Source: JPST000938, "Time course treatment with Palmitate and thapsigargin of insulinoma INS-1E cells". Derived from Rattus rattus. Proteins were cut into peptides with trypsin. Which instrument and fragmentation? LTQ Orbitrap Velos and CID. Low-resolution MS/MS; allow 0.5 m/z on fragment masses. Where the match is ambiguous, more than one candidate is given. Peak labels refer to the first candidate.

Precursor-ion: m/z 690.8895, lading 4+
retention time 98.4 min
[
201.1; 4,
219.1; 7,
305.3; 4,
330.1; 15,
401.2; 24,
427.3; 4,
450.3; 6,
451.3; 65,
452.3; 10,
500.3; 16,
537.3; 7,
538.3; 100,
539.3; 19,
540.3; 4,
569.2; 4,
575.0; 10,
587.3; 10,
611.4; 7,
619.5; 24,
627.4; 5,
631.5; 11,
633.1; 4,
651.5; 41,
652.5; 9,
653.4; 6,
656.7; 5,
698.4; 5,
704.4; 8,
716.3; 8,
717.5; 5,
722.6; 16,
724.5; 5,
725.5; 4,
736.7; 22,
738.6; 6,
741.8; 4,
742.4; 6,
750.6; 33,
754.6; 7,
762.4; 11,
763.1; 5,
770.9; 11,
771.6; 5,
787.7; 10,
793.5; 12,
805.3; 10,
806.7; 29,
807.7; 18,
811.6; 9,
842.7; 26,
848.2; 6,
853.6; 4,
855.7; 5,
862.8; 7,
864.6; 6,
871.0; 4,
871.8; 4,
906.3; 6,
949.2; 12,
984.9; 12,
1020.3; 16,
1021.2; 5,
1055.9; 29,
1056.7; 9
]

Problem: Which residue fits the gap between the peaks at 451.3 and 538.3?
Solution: The gap equals 87.0 and corresponds to serine (S), which has a residue mass of 87.0.

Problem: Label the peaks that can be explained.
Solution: 451.3 = y1, 538.3 = y2, 651.5 = y3, 722.6 = y4, 793.5 = y5, 864.6 = y6, 575.0 = y10++, 631.5 = y11++, 762.4 = y13++, 787.7 = y18+++, 330.1 = b3, 401.2 = b4, 500.3 = b5, 587.3 = b6, 805.3 = b8, 619.5 = b9++, 750.6 = b11++, 842.7 = b13++, 871.0 = b14++, 949.2 = b16++, 984.9 = b17++, 1020.3 = b18++, 1055.9 = b19++, 716.3 = b7-H2O, 452.3 = y1 iso1, 539.3 = y2 iso1, 652.5 = y3 iso1, 717.5 = b7-H2O iso1

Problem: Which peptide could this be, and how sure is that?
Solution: {"[Acetyl]-TDAAVSFAK[iTRAQ8plex]DFLAGGVAAAISK[iTRAQ8plex]": 0.99}

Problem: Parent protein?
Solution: ADP/ATP translocase 2 (Slc25a5, Q09073, Rattus norvegicus), residues 2 to 23; it is shared, with other genes numbering 1.

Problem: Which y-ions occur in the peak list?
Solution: y1, y2, y3, y4, y5, y6, y10, y11, y13 and y18.

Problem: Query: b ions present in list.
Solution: b3, b4, b5, b6, b8, b9, b11, b13, b14, b16, b17, b18 and b19.